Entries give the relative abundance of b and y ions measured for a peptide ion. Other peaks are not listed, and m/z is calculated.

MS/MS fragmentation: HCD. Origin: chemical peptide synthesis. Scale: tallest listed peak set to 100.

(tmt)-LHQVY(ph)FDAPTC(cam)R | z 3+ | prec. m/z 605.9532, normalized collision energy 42
175.119[37] [y1],
240.660[18] [b2(2+)],
267.129[5] [y4(2+)],
304.690[100] [b3(2+)],
335.150[6] [y2],
343.254[52] [b1],
354.224[14] [b4(2+)],
436.197[9] [y3],
475.739[14] [b5(2+)],
480.313[99] [b2],
533.250[34] [y4],
555.210[2] [y8(2+)],
604.287[66] [y5],
608.372[26] [b3],
707.440[6] [b4],
719.314[15] [y6],
866.383[9] [y7],
1109.412[4] [y8],
1208.481[2] [y9]

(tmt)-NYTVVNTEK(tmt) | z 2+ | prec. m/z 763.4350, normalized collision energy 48
344.213[100] [b1],
376.276[31] [y1],
505.318[11] [y2],
507.276[52] [b2],
606.366[9] [y3],
608.324[59] [b3],
707.393[17] [b4],
720.409[7] [y4],
806.461[5] [b5],
819.477[3] [y5],
918.546[1] [y6],
920.504[2] [b6]

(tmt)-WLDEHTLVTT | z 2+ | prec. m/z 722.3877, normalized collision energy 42
416.250[11] [b1],
455.735[41] [b5(2+)],
506.258[25] [b6(2+)],
529.334[10] [b2],
562.801[2] [b7(2+)],
644.361[86] [b3],
773.403[100] [b4],
910.462[4] [b5]

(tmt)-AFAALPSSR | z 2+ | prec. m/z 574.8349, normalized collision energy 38
175.119[40] [y1],
262.151[5] [y2],
301.207[39] [b1],
349.183[2] [y3],
446.236[25] [y4],
448.276[23] [b2],
519.313[33] [b3],
559.320[8] [y5],
590.350[100] [b4],
630.357[13] [y6],
701.394[19] [y7],
703.434[63] [b5],
848.462[28] [y8],
887.519[4] [b7]

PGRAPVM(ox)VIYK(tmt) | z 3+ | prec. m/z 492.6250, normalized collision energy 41
191.614[3] [b4(2+)],
240.140[13] [b5(2+)],
289.674[23] [b6(2+)],
311.183[9] [b3],
363.192[37] [b7(2+)],
376.276[43] [y1],
382.220[12] [b4],
412.726[1] [b8(2+)],
479.272[2] [b5],
539.339[100] [y2],
578.341[48] [b6],
652.423[24] [y3],
725.376[24] [b7],
751.492[9] [y4],
824.445[6] [b8]

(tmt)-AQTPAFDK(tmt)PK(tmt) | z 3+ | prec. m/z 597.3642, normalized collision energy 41
301.207[44] [b1],
376.276[36] [y1],
415.797[100] [y3(2+)],
429.266[63] [b2],
473.328[100] [y2],
530.314[56] [b3],
546.845[9] [y5(2+)],
582.363[8] [y6(2+)],
627.366[1] [b4],
630.889[69] [y7(2+)],
659.382[19] [b8(2+)],
681.413[15] [y8(2+)],
698.403[14] [b5],
707.908[2] [b9(2+)],
745.443[6] [y9(2+)],
830.586[15] [y3],
845.472[9] [b6],
945.613[6] [y4],
960.499[58] [b7],
1092.682[5] [y5],
1260.772[23] [y7]

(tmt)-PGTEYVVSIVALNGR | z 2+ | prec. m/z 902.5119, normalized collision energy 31
175.119[77] [y1],
232.140[100] [y2],
346.183[15] [y3],
384.244[35] [b2],
459.267[20] [y4],
485.292[41] [b3],
530.305[22] [y5],
614.335[96] [b4],
629.373[22] [y6],
777.398[69] [b5],
829.489[46] [y8],
876.466[91] [b6],
928.557[46] [y9],
975.535[54] [b7],
1027.626[32] [y10],
1062.567[38] [b8],
1175.651[32] [b9],
1190.689[48] [y11],
1274.719[33] [b10],
1319.732[18] [y12],
1345.756[23] [b11]

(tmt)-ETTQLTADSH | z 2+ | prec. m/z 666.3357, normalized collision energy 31
156.077[100] [y1],
243.109[63] [y2],
358.136[18] [y3],
359.213[9] [b1],
429.173[12] [y4],
460.260[5] [b2],
530.221[9] [y5],
561.308[7] [b3],
643.305[4] [y6],
689.367[22] [b4],
802.451[15] [b5],
872.411[1] [y8],
903.498[9] [b6],
1089.562[12] [b8],
1176.595[7] [b9]

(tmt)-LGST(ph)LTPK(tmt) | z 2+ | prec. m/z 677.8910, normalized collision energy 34
343.254[27] [b1],
376.276[14] [y1],
400.276[14] [b2],
473.328[100] [y2],
487.308[14] [b3],
574.376[23] [y3],
668.322[4] [b4],
687.460[31] [y4],
781.406[2] [b5],
882.453[2] [b6],
1012.528[2] [y7]

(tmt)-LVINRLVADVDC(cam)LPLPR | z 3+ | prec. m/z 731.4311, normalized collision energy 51
175.119[39] [y1],
193.132[1] [y3(2+)],
272.172[44] [y2],
343.254[82] [b1],
385.256[2] [y3],
413.279[15] [b5(2+)],
442.323[100] [b2],
469.821[5] [b6(2+)],
482.309[32] [y4],
519.355[7] [b7(2+)],
554.874[6] [b8(2+)],
555.407[40] [b3],
595.393[8] [y5],
612.387[77] [b9(2+)],
661.922[6] [b10(2+)],
669.450[17] [b4],
719.435[40] [b11(2+)],
755.423[34] [y6],
799.450[2] [b12(2+)],
825.551[2] [b5],
870.450[3] [y7],
969.519[9] [y8],
1084.546[2] [y9],
1155.583[3] [y10],
1223.767[6] [b9],
1254.651[2] [y11],
1367.735[2] [y12],
1437.863[5] [b11]